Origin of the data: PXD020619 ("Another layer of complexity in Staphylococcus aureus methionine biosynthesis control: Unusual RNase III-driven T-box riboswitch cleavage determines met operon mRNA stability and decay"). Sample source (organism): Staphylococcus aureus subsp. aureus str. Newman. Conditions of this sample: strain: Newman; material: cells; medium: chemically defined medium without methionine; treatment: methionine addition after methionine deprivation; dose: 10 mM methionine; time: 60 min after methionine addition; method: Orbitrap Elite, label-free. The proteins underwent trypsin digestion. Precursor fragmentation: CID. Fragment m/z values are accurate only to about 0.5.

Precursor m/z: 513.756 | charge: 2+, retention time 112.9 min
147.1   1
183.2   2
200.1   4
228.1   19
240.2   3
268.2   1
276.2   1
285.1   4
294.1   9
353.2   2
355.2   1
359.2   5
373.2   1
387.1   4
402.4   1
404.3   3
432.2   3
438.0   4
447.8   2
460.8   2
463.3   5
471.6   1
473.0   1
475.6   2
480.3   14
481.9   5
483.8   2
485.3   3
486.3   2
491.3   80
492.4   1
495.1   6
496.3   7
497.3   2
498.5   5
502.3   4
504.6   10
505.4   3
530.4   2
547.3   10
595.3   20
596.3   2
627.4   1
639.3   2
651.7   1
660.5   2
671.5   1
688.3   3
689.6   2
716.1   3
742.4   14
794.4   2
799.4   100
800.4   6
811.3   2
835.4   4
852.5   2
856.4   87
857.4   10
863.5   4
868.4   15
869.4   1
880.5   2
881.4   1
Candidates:
1. [+57.0215]-LGGFDWFK | 75%
Ions assigned:
| m/z | ion |
|---|---|
| 200.1 | a2 |
| 228.1 | b2 |
| 285.1 | b3 |
| 294.1 | y2 |
| 404.3 | a4 |
| 432.2 | b4 |
| 463.3 | y3-NH3 |
| 480.3 | y3 |
| 504.6 | precursor-H2O(2+) |
| 547.3 | b5 |
| 595.3 | y4 |
| 596.3 | y4 M+1 |
| 742.4 | y5 |
| 799.4 | y6 |
| 800.4 | y6 M+1 |
| 856.4 | y7 |
| 857.4 | y7 M+1 |
| 880.5 | b7 |
| 881.4 | b7 M+1 |